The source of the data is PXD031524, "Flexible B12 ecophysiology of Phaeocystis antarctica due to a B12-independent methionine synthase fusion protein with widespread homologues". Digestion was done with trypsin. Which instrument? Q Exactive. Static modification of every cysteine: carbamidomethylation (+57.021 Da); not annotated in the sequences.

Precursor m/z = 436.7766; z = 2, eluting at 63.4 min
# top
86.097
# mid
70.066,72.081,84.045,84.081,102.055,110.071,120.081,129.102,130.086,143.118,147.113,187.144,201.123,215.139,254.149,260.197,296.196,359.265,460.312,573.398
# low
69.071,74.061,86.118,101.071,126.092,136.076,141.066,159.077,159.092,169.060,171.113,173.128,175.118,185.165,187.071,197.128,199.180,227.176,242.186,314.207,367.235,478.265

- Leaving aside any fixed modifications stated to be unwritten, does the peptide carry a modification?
  None to report.

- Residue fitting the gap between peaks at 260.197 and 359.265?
  The gap amounts to 99.068; the matching residue is valine (V) at residue mass 99.068.

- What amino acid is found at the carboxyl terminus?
  K, that is, lysine.

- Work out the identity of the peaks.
  72.081: V immonium, 74.061: T immonium, 84.081: K-NH3 immonium, 86.097: L/I immonium, 129.102: y_1-H2O, 130.086: y_1-NH3, 147.113: y_1, 159.077: a_2, 169.060: b_2-H2O, 173.128: int TV-CO, 187.071: b_2, 187.144: int LT-CO, 197.128: int LT-H2O, 199.180: int LL-CO, 201.123: int TV, 215.139: int LT, 227.176: int LL, 242.186: y_2-H2O, 260.197: y_2, 296.196: int LTV-H2O, 314.207: int LTV, 359.265: y_3, 460.312: y_4, 573.398: y_5

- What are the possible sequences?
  {"ADLLTVLK": "99%"}

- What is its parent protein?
  Uncharacterized protein (PANT1444_LOCUS1808, A0A7S0E0H7), residues 839 to 846 (not unique: other genes encoding it, 1).

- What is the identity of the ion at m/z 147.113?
  Ion y_1 is the peak at m/z 147.113: the last residue (K), charge 1+.

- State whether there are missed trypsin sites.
  No.